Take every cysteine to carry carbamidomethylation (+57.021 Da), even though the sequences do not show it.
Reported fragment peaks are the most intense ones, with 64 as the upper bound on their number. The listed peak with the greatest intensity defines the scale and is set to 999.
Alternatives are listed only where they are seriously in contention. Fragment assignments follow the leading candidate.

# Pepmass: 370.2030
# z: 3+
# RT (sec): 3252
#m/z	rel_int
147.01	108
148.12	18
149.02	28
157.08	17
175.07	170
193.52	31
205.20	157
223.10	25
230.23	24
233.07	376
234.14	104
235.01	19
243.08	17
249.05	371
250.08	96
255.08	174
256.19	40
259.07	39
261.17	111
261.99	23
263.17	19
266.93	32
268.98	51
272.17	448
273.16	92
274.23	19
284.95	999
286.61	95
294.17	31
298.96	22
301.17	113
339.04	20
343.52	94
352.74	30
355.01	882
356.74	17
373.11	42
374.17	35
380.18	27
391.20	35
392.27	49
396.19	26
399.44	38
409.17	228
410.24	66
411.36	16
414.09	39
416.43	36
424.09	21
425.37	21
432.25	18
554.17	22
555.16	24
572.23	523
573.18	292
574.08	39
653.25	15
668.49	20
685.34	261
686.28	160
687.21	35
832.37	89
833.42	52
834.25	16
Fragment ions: y4 at 572.23; y2 at 272.17; a2 at 249.05; y5 at 685.34; y3 at 409.17; y2-NH3 at 255.08; y1 at 175.07; y3++ at 205.20; y4++ at 286.61; y5++ at 343.52; y6 at 832.37; y6 iso1 at 833.42; b2-H2O at 259.07; y3-H2O at 391.20; a3 at 396.19; b3 at 424.09
Putative peptide: YIFLYHPR
Match probability: 99%
Molecular formula: C56H77N13O11 | Calculated mass: 1107.5866 Da | From protein: Arginine deiminase (arcA, D6GTZ4) | Position in protein: 192-199 | Observed mass: 1107.587 Da | Order not shown by the fragments: Y1-I2

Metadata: Source species: Filifactor alocis. Sample details: material: cells; medium: fastidious anaerobe agar; time: 3 days; extract: tryptic digest (PreOmics iST). Cleavage enzyme: trypsin. Instrument = Orbitrap Fusion; fragmentation = HCD. Fragment masses are of low resolution, good to about 0.5 m/z.